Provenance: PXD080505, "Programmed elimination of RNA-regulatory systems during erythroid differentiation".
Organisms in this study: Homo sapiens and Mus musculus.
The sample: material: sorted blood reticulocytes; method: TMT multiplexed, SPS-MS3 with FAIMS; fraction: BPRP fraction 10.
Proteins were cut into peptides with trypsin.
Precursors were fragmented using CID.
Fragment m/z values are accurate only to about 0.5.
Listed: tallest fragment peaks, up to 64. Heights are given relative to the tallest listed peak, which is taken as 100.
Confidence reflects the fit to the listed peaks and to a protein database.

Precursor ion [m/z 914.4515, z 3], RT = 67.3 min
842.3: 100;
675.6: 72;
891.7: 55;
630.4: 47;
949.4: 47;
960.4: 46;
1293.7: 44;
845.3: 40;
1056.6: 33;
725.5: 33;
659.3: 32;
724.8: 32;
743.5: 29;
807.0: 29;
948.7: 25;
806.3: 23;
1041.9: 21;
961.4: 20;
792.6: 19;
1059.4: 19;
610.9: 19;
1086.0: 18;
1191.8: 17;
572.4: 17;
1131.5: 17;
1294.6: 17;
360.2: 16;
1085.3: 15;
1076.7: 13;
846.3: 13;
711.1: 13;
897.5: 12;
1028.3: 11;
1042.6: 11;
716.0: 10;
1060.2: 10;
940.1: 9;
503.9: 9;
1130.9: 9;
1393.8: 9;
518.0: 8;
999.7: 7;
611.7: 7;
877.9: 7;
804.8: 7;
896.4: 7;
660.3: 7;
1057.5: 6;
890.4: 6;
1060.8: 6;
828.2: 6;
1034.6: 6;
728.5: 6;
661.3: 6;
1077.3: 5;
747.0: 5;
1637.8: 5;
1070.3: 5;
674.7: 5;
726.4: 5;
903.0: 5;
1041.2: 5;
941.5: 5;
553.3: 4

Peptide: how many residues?
Its length is 23 residues.

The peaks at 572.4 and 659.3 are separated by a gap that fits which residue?
Subtraction gives 86.9, which matches the residue mass of serine (S) (87.0).

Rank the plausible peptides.
1. (+229.16)-LATDLPGHADEVYAVDWSPDGQR | 0.99

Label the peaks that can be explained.
| m/z | ion |
|---|---|
| 842.3 | b14^2 |
| 675.6 | b11^2 |
| 891.7 | b15^2 |
| 630.4 | b4 |
| 949.4 | b16^2 |
| 960.4 | y8 |
| 1293.7 | y11 |
| 845.3 | y7 |
| 1056.6 | y19^2 |
| 659.3 | y6 |
| 724.8 | b12^2 |
| 743.5 | b5 |
| 806.3 | b13^2 |
| 1041.9 | b17^2 |
| 961.4 | y8 M+1 |
| 1059.4 | y9 |
| 610.9 | b10^2 |
| 1086.0 | b18^2 |
| 1191.8 | b20^2 |
| 572.4 | y5 |
| 1294.6 | y11 M+1 |
| 360.2 | y3 |
| 1076.7 | b18-H2O^2 |
| 846.3 | y7 M+1 |
| 897.5 | b7 |
| 716.0 | b12-H2O^2 |
| 940.1 | b16-H2O^2 |
| 518.0 | b8^2 |
| 660.3 | y6 M+1 |
| 828.2 | y7-NH3 |
| 1034.6 | b8 |
| 553.3 | b9^2 |

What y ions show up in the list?
y3, y5, y6, y7, y8, y9, y11 and y19.

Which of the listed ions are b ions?
b4, b5, b7, b8, b9, b10, b11, b12, b13, b14, b15, b16, b17, b18 and b20.

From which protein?
Notchless protein homolog 1 (Nle1, Q8VEJ4, Mus musculus), residues 448 to 470.

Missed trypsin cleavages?
No missed cleavages.